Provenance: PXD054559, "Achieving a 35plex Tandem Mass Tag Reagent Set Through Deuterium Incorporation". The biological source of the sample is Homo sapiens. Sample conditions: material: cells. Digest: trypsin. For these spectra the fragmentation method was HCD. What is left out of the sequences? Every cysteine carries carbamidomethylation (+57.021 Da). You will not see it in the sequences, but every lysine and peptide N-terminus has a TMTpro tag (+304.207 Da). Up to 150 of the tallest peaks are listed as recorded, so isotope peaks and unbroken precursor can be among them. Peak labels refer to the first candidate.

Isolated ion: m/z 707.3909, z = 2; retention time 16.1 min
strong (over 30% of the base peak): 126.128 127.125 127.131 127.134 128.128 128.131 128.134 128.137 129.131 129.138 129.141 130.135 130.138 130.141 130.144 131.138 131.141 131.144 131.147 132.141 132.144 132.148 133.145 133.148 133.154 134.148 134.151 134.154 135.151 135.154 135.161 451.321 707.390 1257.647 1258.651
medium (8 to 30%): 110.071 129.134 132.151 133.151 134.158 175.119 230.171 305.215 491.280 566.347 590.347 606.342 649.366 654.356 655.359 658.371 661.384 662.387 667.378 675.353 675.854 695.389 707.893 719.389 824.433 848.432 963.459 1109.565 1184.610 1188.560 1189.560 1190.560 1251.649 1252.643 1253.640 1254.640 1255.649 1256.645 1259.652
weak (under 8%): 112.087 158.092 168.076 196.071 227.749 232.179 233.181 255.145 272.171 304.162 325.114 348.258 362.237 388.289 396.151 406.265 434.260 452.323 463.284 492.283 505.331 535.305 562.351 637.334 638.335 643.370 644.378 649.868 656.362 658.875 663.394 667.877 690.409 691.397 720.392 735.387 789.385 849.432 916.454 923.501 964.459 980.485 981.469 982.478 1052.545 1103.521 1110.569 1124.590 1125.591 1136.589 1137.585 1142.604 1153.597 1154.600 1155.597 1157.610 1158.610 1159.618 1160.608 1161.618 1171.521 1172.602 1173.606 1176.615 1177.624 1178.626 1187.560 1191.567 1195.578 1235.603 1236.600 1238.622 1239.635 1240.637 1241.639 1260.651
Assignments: 451.321 [y1 +K], 566.347 [y2 +D], 695.389 [y3 +E], 824.433 [y4 +E], 923.501 [y5 +V], 1052.545 [y6 +E], 362.237 [b1 +G], 491.280 [b2 +E], 590.347 [b3 +V], 719.389 [b4 +E], 848.432 [b5 +E], 963.459 [b6 +D], 463.284 [a2], 562.351 [a3], 691.397 [a4], 707.390 [precursor^2], 305.215 [whole tag], 126.128 [tag reporter], 127.125 [tag reporter], 127.131 [tag reporter], 127.134 [tag reporter], 128.128 [tag reporter], 128.131 [tag reporter], 128.134 [tag reporter], 128.137 [tag reporter], 129.131 [tag reporter], 129.134 [tag reporter], 129.138 [tag reporter], 129.141 [tag reporter], 130.135 [tag reporter], 130.138 [tag reporter], 130.141 [tag reporter], 130.144 [tag reporter], 131.138 [tag reporter], 131.141 [tag reporter], 131.144 [tag reporter], 131.147 [tag reporter], 132.141 [tag reporter], 132.144 [tag reporter], 132.148 [tag reporter], 132.151 [tag reporter], 133.145 [tag reporter], 133.148 [tag reporter], 133.151 [tag reporter], 133.154 [tag reporter], 134.148 [tag reporter], 134.151 [tag reporter], 134.154 [tag reporter], 134.158 [tag reporter], 135.151 [tag reporter], 135.154 [tag reporter], 135.161 [tag reporter], 452.323 [y1 13C], 492.283 [b2 13C], 707.893 [precursor^2 13C], 720.392 [b4 13C], 849.432 [b5 13C], 964.459 [b6 13C]
Assignment: GEVEEDK
Certainty: 0.99
Close rivals: nothing close
Modifications: only the fixed ones | Calculated mass: 1412.7644 Da | Explained intensity: 74% | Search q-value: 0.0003 | Protein match: Golgin subfamily B member 1 (GOLGB1, Q14789) | Residues: 1035-1041 | Taxon: Homo sapiens | Observed mass: 1412.767 Da | Order not shown by the fragments: none